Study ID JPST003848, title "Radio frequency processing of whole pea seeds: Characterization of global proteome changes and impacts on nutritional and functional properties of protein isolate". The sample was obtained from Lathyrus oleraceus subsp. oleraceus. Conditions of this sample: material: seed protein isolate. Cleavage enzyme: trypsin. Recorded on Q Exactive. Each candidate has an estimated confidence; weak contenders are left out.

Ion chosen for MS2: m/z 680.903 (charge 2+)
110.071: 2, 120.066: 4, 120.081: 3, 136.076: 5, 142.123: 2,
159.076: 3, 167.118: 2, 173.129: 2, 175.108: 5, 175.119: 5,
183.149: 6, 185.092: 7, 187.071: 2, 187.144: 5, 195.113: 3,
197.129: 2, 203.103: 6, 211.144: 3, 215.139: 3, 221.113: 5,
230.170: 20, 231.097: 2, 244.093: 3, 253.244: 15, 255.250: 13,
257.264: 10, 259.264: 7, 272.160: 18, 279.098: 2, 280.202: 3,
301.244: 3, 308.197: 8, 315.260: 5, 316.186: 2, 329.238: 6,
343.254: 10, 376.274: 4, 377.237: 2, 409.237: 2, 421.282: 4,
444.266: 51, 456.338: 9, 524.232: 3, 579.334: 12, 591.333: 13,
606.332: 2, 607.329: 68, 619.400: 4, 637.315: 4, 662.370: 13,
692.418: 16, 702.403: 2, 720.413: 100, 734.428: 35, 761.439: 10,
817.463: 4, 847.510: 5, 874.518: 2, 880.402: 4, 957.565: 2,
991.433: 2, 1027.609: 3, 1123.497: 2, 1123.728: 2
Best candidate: (tmt)-VDYLPPILTT
Estimated probability: 0.99
Mods: a TMT 6/10/11-plex tag on the N-terminus | Molecular formula: C62[13C]4H106N11[15N]O18 | Explained intensity: 59% | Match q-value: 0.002 | Protein: Phospholipase D (KIW84_058313, A0A9D4X3I6) | Protein positions: 800-809
Explained peaks:
mz,ion
120.066,y1
136.076,immonium Y
167.118,int. PP-CO
183.149,int. LP-CO
187.144,int. LT-CO
195.113,int. PP
197.129,int. LT-H2O
203.103,y2-H2O
211.144,int. LP
215.139,int. LT
221.113,y2
230.170,whole tag
279.098,int. DY
301.244,a1
308.197,int. LPP
316.186,y3-H2O
329.238,b1
421.282,int. LPPI
444.266,b2
579.334,a3
607.329,b3
692.418,a4
702.403,b4-H2O
720.413,b4
817.463,b5
1027.609,b7